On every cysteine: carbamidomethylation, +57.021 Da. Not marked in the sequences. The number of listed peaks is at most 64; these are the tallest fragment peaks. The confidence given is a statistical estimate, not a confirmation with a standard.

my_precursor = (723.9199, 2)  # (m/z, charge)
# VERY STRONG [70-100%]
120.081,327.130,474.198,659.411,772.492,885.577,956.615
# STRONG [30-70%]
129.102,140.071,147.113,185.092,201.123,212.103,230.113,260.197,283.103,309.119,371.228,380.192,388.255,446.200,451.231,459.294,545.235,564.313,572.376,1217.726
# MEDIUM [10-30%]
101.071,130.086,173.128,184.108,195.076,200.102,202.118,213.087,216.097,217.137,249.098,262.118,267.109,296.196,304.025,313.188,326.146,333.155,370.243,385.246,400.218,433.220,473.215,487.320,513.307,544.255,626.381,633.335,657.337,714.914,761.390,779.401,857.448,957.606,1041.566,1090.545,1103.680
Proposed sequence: QTNFALLSLAQIK (prob. 0.99)
Modified residues: none | Formula: C66H111N17O19 | Calculated monoisotopic mass: 1445.8242 Da | Matched intensity: 71% | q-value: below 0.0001 | From protein: Uncharacterized protein (HCBAA847_1351, A0AAI8MNN9) | Taxon: Helicobacter cinaedi | Precursor neutral mass: 1445.825 Da | Residues the ladder does not order: Q1-T2
Peak identities: 101.071 a1; 120.081 imm F; 129.102 y1-18; 130.086 y1-17; 147.113 y1; 173.128 internal-LS-28; 200.102 internal-AQ; 201.123 internal-LS; 202.118 a2; 212.103 b2-18; 213.087 b2-17; 216.097 internal-TN; 230.113 b2; 260.197 y2; 262.118 internal-NF; 313.188 internal-LAQ; 326.146 b3-18; 327.130 b3-17; 333.155 internal-NFA; 370.243 y3-18; 371.228 y3-17; 385.246 internal-ALLS; 388.255 y3; 400.218 internal-SLAQ; 459.294 y4; 473.215 b4-18; 474.198 b4-17; 544.255 b5-18; 545.235 b5-17; 572.376 y5; 657.337 b6-18; 659.411 y6; 714.914 precursor-18^2; 772.492 y7; 857.448 b8-18; 885.577 y8; 956.615 y9; 1041.566 b10-18; 1103.680 y10; 1217.726 y11
Probable co-eluting peptide: EHLAISQVSLDEEMVNLIK (3+, m/z 723.38): 267.109 b2; 380.192 b3; 451.231 b4; 487.320 y4; 564.313 b5; 779.401 b7; 1090.545 y9

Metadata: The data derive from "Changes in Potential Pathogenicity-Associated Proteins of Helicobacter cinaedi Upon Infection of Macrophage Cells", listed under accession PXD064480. The sample analysed here came from Helicobacter cinaedi CCUG 18818 = ATCC BAA-847. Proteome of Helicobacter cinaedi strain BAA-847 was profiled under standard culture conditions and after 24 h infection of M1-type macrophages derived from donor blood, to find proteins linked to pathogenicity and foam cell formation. Conditions of this sample: strain: ATCC BAA-847. Protein digestion was performed with trypsin. The peptides were measured on Q Exactive HF.